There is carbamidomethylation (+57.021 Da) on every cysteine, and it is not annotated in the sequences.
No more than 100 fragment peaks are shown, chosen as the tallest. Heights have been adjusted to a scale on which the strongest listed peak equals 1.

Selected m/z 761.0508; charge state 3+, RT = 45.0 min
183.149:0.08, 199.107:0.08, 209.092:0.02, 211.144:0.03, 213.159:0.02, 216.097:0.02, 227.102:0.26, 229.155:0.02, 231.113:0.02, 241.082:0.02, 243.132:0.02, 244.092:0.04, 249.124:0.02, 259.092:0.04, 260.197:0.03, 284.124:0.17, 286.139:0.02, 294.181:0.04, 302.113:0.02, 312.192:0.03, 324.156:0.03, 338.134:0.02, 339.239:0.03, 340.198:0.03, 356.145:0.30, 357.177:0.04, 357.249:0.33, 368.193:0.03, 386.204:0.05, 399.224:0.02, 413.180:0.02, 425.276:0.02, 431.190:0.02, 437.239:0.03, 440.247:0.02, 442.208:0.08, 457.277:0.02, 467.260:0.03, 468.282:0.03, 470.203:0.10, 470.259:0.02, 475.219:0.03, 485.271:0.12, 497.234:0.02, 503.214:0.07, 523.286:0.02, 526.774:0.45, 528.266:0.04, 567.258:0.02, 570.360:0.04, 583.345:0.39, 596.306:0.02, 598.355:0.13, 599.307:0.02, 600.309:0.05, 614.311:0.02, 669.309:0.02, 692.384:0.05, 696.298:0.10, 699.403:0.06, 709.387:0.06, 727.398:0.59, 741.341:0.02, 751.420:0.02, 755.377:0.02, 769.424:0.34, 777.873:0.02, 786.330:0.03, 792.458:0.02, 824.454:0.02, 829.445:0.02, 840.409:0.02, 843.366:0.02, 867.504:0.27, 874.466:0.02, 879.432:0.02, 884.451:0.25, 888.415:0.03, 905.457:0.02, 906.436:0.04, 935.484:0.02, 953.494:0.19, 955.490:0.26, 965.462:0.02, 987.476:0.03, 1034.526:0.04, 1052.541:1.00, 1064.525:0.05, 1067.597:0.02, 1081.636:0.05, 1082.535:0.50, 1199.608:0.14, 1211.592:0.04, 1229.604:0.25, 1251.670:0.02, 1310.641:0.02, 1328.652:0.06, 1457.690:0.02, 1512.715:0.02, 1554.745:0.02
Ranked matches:
- KAADVLEPEEFPADWPEPLK | 99%
Modified residues: none
Calculated monoisotopic mass: 2280.1314 Da
Precursor error: -0.4 ppm
Explained intensity: 85%
Cleavages seen: 14 of 19
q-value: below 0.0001
From protein: Cholesterol oxidase (CTHT_0027980, G0S7F7)
Location: 252-271
Protein's organism: Chaetomium thermophilum
Measured neutral mass: 2280.131 Da
Residues the ladder does not order: K1-D4, P16-E17, L19-K20
Labelled peaks: [(183.149, "internal PL-CO"), (199.107, "internal EP-CO"), (209.092, "internal EP-H2O"), (211.144, "internal PL"), (213.159, "internal VL"), (227.102, "internal EP"), (241.082, "internal EE-H2O"), (243.132, "internal LE"), (259.092, "internal EE"), (260.197, "y2"), (284.124, "internal PAD"), (286.139, "internal ADV"), (302.113, "internal DW"), (324.156, "internal PEP"), (338.134, "internal EPE-H2O"), (339.239, "y3-H2O"), (356.145, "internal EPE"), (357.177, "internal AADV"), (357.249, "y3"), (368.193, "b4-H2O"), (386.204, "b4"), (399.224, "internal ADVL"), (413.180, "internal WPE"), (431.190, "internal FPAD"), (437.239, "internal PEPL"), (457.277, "a5"), (467.260, "b5-H2O"), (468.282, "y4-H2O"), (470.203, "internal PADW"), (485.271, "b5"), (503.214, "internal PEEF"), (526.774, "y9++"), (567.258, "internal PADWP"), (570.360, "a6"), (583.345, "y5"), (598.355, "b6"), (600.309, "y10++"), (696.298, "internal PADWPE"), (699.403, "a7"), (709.387, "b7-H2O"), (727.398, "b7"), (751.420, "y6-H2O"), (755.377, "parent-NH3+++"), (769.424, "y6"), (777.873, "y13++"), (824.454, "b8"), (884.451, "y7"), (935.484, "b9-H2O"), (953.494, "b9"), (955.490, "y8"), (1034.526, "y9-H2O"), (1052.541, "y9"), (1064.525, "b10-H2O"), (1082.535, "b10"), (1199.608, "y10"), (1211.592, "b11-H2O"), (1229.604, "b11"), (1310.641, "y11-H2O"), (1328.652, "y11"), (1457.690, "y12"), (1512.715, "b14"), (1554.745, "y13")]

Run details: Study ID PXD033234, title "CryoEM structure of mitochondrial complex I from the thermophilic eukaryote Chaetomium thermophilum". The sample is from Thermochaetoides thermophila. Sample conditions: material: purified mitochondrial complex I. The digest was prepared with trypsin. Instrument: Orbitrap Fusion Lumos (fragmentation by HCD).